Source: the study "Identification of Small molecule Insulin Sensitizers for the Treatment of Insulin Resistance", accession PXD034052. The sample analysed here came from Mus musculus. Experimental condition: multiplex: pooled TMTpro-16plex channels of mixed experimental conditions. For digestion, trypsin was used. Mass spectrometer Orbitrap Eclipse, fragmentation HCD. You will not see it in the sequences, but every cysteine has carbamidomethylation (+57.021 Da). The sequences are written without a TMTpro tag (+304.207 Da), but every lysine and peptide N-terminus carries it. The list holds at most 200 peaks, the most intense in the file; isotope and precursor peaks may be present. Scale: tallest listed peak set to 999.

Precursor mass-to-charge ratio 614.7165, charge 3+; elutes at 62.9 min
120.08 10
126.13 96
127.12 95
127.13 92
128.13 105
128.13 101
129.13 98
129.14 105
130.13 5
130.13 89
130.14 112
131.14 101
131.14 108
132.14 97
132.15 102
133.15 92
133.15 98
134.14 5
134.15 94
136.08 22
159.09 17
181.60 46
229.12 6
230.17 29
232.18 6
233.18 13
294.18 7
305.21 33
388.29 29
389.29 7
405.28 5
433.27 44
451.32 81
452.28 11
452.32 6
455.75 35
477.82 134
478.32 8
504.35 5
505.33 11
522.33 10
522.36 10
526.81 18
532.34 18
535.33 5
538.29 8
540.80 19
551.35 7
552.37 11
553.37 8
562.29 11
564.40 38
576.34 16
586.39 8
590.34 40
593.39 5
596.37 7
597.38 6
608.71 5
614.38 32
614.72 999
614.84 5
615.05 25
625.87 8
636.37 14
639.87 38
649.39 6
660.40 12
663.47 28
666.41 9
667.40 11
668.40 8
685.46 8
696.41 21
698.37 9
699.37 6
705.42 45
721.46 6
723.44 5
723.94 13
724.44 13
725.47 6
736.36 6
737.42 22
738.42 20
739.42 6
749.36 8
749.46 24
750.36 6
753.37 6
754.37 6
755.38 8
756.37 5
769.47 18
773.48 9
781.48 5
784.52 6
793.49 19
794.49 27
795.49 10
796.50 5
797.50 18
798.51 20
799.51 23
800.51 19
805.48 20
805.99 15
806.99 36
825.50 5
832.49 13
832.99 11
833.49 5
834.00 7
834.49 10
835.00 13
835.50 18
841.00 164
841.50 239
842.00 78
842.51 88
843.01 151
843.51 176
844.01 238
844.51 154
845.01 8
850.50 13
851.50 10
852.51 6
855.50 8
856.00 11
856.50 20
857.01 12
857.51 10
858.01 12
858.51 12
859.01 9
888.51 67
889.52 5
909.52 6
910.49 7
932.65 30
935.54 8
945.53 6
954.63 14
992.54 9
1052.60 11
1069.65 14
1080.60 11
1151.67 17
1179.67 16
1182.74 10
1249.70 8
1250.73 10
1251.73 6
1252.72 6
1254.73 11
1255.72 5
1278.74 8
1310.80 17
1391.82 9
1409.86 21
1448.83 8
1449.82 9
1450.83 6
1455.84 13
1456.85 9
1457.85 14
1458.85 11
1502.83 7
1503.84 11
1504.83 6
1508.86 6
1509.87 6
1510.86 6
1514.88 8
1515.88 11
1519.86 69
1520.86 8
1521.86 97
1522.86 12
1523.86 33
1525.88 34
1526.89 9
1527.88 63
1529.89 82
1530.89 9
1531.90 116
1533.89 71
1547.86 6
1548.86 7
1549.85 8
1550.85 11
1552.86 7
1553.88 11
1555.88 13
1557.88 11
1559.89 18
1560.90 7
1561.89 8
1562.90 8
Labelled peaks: no assignments
Possible peptides: unknown